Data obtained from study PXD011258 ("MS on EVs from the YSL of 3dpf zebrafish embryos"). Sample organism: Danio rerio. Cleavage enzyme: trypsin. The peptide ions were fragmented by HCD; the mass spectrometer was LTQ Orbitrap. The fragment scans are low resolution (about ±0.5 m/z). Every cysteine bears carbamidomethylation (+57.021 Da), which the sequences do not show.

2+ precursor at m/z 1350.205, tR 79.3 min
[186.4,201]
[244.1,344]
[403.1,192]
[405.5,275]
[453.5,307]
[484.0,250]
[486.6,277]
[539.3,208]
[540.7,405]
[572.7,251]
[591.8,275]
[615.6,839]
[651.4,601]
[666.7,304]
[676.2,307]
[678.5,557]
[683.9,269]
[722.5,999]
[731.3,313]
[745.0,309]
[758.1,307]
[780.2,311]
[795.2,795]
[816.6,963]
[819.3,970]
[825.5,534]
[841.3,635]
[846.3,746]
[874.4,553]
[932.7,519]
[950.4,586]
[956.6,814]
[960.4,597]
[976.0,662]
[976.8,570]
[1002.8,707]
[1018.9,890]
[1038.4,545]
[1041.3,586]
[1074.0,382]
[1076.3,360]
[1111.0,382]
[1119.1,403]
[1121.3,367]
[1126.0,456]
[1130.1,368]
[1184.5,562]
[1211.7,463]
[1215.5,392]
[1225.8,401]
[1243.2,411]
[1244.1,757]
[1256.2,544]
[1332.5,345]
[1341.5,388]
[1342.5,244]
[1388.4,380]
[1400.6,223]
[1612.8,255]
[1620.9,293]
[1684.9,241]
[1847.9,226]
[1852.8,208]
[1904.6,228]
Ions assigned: 678.5 y7, 1211.7 y12, 1612.8 y16, 1243.2 y24^2+, 651.4 b6, 722.5 b7, 745.0 b14^2+, 1847.9 y18-17, 932.7 b9-18, 1341.5 precursor-18^2+
Candidate sequences:
* ITHSVLAIDHQSSVSLYGLSAQASSK | 90%
Molecular formula: C117H191N33O40
Backbone bonds with an ion: 6 of 25
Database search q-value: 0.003
Observed mass: 2698.395 Da